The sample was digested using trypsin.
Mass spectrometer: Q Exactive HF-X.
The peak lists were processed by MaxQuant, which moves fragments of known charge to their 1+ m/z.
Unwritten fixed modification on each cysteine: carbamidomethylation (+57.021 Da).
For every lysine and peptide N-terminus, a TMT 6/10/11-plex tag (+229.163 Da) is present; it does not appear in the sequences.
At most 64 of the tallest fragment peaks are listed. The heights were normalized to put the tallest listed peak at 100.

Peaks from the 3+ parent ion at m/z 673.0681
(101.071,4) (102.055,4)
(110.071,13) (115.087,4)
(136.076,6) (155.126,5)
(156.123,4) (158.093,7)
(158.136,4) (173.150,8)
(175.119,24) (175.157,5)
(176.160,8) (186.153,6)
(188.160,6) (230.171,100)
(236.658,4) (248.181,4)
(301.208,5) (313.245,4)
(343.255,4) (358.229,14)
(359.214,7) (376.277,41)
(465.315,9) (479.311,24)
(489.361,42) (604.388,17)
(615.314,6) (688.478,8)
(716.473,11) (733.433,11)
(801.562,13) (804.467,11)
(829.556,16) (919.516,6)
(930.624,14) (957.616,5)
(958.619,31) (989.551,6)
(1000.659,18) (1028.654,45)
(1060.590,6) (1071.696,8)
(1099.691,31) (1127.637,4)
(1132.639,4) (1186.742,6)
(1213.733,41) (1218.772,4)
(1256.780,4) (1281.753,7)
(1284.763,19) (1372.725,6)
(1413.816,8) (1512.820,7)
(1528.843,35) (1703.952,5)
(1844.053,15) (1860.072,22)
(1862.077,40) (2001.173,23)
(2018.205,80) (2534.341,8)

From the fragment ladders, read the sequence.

The 3+ precursor at m/z 673.0681 corresponds to a neutral mass of 2016.182 Da.

Starting from water plus a proton (19.018), the y series reads from the C-terminus:
y1 376.277: +357.259 = K(+229.16)
y2 489.361: +113.084 = L/I
y3 604.388: +115.027 = D
y4 733.433: +129.045 = E
y5 804.467: +71.034 = A
y7 989.551: +185.084 = perhaps A + N, or G + Q (order unknown)
y8 1060.590: +71.039 = A
Beyond the last y ion, up to the whole peptide (MH+): 956.60 = a gap (residues unknown)

The b-ion series, read from the N-terminus, with a start of 1.007 (one proton):
b1 359.214: +358.207 = E with the terminal +229.16
b2 716.473: +357.259 = K(+229.16)
b3 829.556: +113.083 = L/I
b4 957.616: +128.060 = Q
b5 1028.654: +71.038 = A
b6 1099.691: +71.037 = A
b7 1213.733: +114.042 = N
b8 1284.763: +71.030 = A
b9 1413.816: +129.053 = E
b10 1528.843: +115.027 = D
Spacing between the final b ion and MH+ minus water: 470.34 = perhaps K(+229.16) + L/I (order unknown)

The matching sequence is EKLQAANAEDIK, which has a calculated mass of 2016.182 Da. Note that the steps do not separate L from I.

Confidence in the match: 99%
Peak identities: 376.277 (y1+) | 489.361 (y2+) | 604.388 (y3+) | 733.433 (y4+) | 804.467 (y5+) | 989.551 (y7+) | 1060.590 (y8+) | 359.214 (b1+) | 716.473 (b2+) | 829.556 (b3+) | 957.616 (b4+) | 479.311 (b4++) | 1028.654 (b5+) | 1099.691 (b6+) | 1213.733 (b7+) | 1284.763 (b8+) | 1413.816 (b9+) | 1528.843 (b10+) | 688.478 (a2+) | 801.562 (a3+) | 1000.659 (a5+) | 1071.696 (a6+) | 1256.780 (a8+) | 101.071 (imm. Q) | 102.055 (imm. E) | 230.171 (whole tag)